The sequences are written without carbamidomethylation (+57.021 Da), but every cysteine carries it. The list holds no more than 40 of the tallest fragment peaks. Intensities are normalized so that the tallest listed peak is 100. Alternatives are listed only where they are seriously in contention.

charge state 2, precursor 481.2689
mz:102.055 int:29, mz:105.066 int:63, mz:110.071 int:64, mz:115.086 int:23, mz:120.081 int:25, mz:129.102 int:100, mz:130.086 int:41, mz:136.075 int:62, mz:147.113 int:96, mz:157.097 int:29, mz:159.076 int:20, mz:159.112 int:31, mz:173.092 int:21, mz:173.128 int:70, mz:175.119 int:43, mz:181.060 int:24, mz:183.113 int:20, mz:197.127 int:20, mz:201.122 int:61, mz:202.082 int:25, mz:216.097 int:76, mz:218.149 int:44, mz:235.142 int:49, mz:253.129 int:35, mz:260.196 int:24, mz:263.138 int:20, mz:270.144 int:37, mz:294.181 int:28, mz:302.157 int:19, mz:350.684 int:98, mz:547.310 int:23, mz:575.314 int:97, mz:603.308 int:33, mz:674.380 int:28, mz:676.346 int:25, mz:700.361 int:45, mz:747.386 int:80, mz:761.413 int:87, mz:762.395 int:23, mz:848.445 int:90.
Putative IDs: {"ISSVGQTAAK": "confident, 99%"}
Molecular formula: C40H72N12O15
Theoretical neutral mass: 960.5240 Da
Precursor mass error: -0.8 ppm
Backbone bonds with an ion: 6 of 9
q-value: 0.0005
Neutral mass: 960.523 Da
Peak labels: [(129.102, "y1-H2O"), (575.314, "y6"), (147.113, "y1"), (848.445, "y9"), (761.413, "y8"), (173.128, "a2"), (201.122, "b2"), (218.149, "y2"), (130.086, "y1-NH3"), (270.144, "b3-H2O"), (674.380, "y7"), (183.113, "b2-H2O")]

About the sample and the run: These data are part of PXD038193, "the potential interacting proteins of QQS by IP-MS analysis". Source organism: Arabidopsis thaliana. Anthers at flower stages 12-15 were collected; proteins were immunoprecipitated via the FLAG or GFP tag and analysed by LC-MS/MS on an LTQ instrument. Experimental condition: material: anthers; time: flower stage 12-15; genotype: wild type; extract: anti-FLAG immunoprecipitation. Digestion was done with trypsin. Mass spectrometer: LTQ. Fragmentation method: HCD.